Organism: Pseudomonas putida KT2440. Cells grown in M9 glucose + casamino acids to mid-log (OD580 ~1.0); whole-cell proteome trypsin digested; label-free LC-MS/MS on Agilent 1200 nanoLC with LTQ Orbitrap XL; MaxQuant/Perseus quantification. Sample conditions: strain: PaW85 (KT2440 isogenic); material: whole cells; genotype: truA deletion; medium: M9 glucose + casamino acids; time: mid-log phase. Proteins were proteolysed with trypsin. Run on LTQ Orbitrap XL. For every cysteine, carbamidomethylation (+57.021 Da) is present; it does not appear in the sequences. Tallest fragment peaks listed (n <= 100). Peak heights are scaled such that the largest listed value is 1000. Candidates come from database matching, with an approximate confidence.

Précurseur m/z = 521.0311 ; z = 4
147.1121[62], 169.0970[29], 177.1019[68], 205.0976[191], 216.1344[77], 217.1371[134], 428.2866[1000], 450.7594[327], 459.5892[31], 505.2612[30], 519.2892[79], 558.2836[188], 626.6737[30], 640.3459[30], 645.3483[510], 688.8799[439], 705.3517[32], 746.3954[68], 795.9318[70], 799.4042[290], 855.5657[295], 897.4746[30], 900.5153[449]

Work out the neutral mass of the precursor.
Mass (neutral) 2080.095 Da, computed as (m/z − 1.00728) × 4.

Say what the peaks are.
147.1121: y1; 505.2612: y5; 900.5153: y9; 450.7594: y9 2+; 519.2892: y10 2+; 640.3459: y12 2+; 688.8799: y13 2+; 459.5892: y13 3+; 746.3954: y14 2+; 795.9318: y15 2+; 645.3483: y19 3+; 205.0976: b2; 705.3517: b7; 897.4746: b9-H2O; 177.1019: a2; 169.0970: int. PA; 216.1344: int. SK

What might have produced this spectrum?
FGASKVDPLEHPAVKEASAK, probability 99%

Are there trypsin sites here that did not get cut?
The count is 2, after K5 and K15.

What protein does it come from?
Phosphoglucosamine mutase (glmM, Q88DV3), residues 377 to 396.

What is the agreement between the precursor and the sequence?
Taking 521.0311 as the calculated m/z, the error equals 0.0 ppm.